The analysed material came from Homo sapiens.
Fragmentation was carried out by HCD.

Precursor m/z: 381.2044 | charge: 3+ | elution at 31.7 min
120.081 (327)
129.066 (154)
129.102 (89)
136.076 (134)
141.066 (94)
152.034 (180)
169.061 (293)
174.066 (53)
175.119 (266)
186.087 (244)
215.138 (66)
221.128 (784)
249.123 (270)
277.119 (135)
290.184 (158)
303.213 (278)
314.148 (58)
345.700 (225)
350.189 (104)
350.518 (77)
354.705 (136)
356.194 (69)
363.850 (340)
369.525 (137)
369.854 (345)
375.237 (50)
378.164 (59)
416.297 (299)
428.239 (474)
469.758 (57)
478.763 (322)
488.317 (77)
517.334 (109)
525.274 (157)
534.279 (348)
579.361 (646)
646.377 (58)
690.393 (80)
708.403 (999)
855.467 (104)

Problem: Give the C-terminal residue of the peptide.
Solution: Arginine, R.

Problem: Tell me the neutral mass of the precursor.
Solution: 1140.591 Da [(m/z − 1.00728) × 3].

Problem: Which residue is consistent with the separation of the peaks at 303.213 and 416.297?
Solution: Here the gap is 113.084, a match for leucine or isoleucine (L/I) with its residue mass of 113.084.

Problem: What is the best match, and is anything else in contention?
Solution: GQTFEYLKR
Conf.: 0.99

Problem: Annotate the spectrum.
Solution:
y5	708.40
internal TF-28	221.13
y4	579.36
y6^2	428.24
y8-17^2	534.28
imm F	120.08
y7^2	478.76
y3	416.30
b2-17	169.06
y2	303.21
internal TF	249.12
y1	175.12
b2	186.09
y5-18^2	345.70
y4^2	290.18
y5^2	354.71
internal FE	277.12
imm Y	136.08
y6	855.47
y5-18	690.39
internal TFE	378.16
y7-18^2	469.76

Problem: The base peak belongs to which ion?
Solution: The peak at m/z 708.403 is y5: the last 5 residues (EYLKR), charge 1+.